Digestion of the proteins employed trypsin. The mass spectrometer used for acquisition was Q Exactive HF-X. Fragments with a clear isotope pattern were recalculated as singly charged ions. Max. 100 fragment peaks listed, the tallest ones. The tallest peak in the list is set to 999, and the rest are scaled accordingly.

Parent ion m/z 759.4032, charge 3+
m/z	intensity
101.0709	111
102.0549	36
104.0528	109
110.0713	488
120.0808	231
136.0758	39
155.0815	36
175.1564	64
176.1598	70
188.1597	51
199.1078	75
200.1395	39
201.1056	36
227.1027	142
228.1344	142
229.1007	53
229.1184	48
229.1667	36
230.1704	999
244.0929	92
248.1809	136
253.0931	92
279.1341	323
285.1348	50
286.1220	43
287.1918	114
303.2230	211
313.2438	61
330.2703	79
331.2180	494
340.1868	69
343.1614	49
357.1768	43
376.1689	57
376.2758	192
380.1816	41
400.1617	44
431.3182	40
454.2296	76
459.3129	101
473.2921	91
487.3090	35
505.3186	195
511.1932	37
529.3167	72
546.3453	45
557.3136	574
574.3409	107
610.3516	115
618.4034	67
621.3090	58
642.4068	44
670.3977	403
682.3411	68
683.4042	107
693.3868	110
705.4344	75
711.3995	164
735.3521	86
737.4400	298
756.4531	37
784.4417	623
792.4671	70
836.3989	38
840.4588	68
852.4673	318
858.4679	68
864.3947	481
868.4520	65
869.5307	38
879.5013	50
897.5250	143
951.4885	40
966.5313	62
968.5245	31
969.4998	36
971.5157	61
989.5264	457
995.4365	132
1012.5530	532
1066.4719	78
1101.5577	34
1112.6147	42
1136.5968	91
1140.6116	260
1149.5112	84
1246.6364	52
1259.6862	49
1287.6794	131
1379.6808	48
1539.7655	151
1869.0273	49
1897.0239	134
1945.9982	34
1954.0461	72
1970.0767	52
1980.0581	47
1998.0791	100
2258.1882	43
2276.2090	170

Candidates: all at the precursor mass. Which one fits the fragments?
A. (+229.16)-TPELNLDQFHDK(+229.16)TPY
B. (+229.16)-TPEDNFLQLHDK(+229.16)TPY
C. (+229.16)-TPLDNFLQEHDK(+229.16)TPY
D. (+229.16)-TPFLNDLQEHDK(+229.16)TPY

A, i.e. (+229.16)-TPELNLDQFHDK(+229.16)TPY. Number of matched b and y ions: 19 for A, 12 for B, 12 for C and 12 for D.

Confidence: near certain
Assigned peaks: 101.07 [immonium Q] | 102.05 [immonium E] | 110.07 [immonium H] | 120.08 [immonium F] | 136.08 [immonium Y] | 199.11 [int TP] | 200.14 [int LN-CO] | 227.10 [int PE] | 228.13 [int LN] | 229.12 [int LD] | 230.17 [whole tag] | 244.09 [int DQ] | 253.09 [int HD] | 279.13 [y(2)] | 285.13 [int FH] | 303.22 [a(1)] | 331.22 [b(1)] | 340.19 [int PEL] | 343.16 [int NLD] | 357.18 [int ELN] | 380.18 [y(3)] | 400.16 [int FHD] | 431.32 [int K(+229.16)T-CO] | 454.23 [int PELN] | 459.31 [int K(+229.16)T] | 473.29 [int DK(+229.16)] | 529.32 [a(3)] | 557.31 [b(3)] | 574.34 [int DK(+229.16)T] | 610.35 [int HDK(+229.16)] | 642.41 [a(4)] | 670.40 [b(4)] | 682.34 [int PELNLD] | 711.40 [int HDK(+229.16)T] | 737.44 [y(4)] | 784.44 [b(5)] | 852.47 [y(5)] | 869.53 [a(6)] | 897.53 [b(6)] | 971.52 [y(6)-H2O] | 989.53 [y(6)] | 1012.55 [b(7)] | 1112.61 [a(8)] | 1136.60 [y(7)] | 1140.61 [b(8)] | 1246.64 [y(8)-H2O] | 1259.69 [a(9)] | 1287.68 [b(9)] | 1379.68 [y(9)] | 1539.77 [b(11)] | 1869.03 [a(12)] | 1897.02 [b(12)] | 1946.00 [y(14)] | 1970.08 [a(13)] | 1980.06 [b(13)-H2O] | 1998.08 [b(13)] | 2276.21 [prec]